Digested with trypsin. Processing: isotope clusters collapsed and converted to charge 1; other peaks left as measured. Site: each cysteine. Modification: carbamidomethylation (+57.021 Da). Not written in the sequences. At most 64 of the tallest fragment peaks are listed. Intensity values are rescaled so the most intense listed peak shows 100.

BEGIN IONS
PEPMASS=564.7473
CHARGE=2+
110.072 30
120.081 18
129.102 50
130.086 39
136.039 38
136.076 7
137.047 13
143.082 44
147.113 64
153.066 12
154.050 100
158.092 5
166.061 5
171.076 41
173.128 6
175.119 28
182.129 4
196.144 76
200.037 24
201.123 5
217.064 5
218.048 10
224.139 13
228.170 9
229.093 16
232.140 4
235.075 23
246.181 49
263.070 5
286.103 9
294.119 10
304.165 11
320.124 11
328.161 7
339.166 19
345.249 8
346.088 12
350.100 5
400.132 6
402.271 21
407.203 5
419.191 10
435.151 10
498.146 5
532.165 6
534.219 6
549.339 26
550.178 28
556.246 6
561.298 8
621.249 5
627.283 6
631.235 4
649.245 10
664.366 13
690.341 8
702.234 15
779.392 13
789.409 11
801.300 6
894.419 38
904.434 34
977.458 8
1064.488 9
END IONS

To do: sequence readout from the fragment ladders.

The uncharged mass of the precursor at m/z 564.7473 (2+) is 1127.480 Da.

Take water plus a proton (19.018) as the start and read the y series from the C-terminus:
y1 147.113: +128.095 = K
y2 246.181: +99.068 = V
y3 345.249: +99.068 = V
y4 402.271: +57.022 = G
y5 549.339: +147.068 = F
y6 664.366: +115.027 = D
y7 779.392: +115.026 = D
y8 894.419: +115.027 = D
Remaining mass between the last y ion and MH+: 234.07 = a gap that may be M(+15.99) + S (this step gives no order)

In the b series, reading runs from the N-terminus and begins at a proton (1.007):
b2 235.075: +234.068 = a gap that may be M(+15.99) + S (this step gives no order)
b3 350.100: +115.025 = D

The steps fix (234.068 Da)DDDFGVVK, where a mass stands for residues that they leave open.

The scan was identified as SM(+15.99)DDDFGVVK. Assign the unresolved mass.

234.068 Da is SM(+15.99), whose residues add up to 234.067.
Peptide mass: 1127.480 Da (calculated).

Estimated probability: 0.99
Fragment ions: 147.113: y1 | 129.102: y1-H2O | 246.181: y2 | 171.076: b2-CH4SO | 130.086: y1-NH3 | 894.419: y8 | 549.339: y5 | 235.075: b2 | 402.271: y4 | 120.081: immonium F | 779.392: y7 | 664.366: y6 | 346.088: int(DDD) | 320.124: int(DFG) | 304.165: int(FGV) | 419.191: int(DFGV) | 435.151: int(DDFG) | 228.170: y2-H2O | 286.103: b3-CH4SO | 977.458: y9-CH4SO | 345.249: y3 | 217.064: b2-H2O | 350.100: b3